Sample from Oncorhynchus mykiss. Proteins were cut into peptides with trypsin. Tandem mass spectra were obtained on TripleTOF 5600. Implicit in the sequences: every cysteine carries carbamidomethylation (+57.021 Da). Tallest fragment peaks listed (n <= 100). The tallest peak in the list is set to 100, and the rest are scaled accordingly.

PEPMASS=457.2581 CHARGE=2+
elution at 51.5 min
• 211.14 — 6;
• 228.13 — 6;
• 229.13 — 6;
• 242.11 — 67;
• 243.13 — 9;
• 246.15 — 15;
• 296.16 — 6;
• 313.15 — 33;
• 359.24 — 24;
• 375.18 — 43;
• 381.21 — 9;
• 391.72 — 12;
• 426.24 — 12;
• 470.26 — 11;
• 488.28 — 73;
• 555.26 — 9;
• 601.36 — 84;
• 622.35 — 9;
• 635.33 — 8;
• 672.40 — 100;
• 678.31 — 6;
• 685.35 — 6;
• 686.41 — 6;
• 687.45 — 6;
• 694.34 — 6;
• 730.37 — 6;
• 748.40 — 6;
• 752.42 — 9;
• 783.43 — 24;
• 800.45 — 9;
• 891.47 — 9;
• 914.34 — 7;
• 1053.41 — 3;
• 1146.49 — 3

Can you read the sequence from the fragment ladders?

The precursor's neutral mass is 912.502 Da, given m/z 457.2581 and charge 2+.

Series: y; read from: C-terminus; start: water plus a proton (19.018):
y2 246.15: +227.13 = possibly A + R, or L/I + N, or Q + V
y3 359.24: +113.09 = L/I
y4 488.28: +129.04 = E
y5 601.36: +113.08 = L/I
y6 672.40: +71.04 = A
y7 800.45: +128.05 = Q
Between the last y ion and the whole peptide (MH+): 113.06 = A with the terminal +42.01

The b ladder begins at 1.007 (a proton) and is read from the N-terminus:
b? 242.11: +241.10 = a stretch of undetermined residues
b? 313.15: +71.04 = A
b? 426.24: +113.09 = L/I

What the steps support is (+42.01)-AQALEL[gap 227.13]; they leave the rest open. I and L are not distinguished.

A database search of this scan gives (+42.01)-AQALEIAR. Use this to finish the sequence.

227.13: AR, 227.138 by calculation
The whole peptide comes to 912.503 Da, against 912.502 measured.

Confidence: 99%
Explained peaks:
y2 246.15
y3 359.24
y4 488.28
y5 601.36
y6 672.40
y7 800.45
b2 242.11
b3 313.15
b4 426.24
y2-NH3 229.13
y4-H2O 470.26
y7-NH3 783.43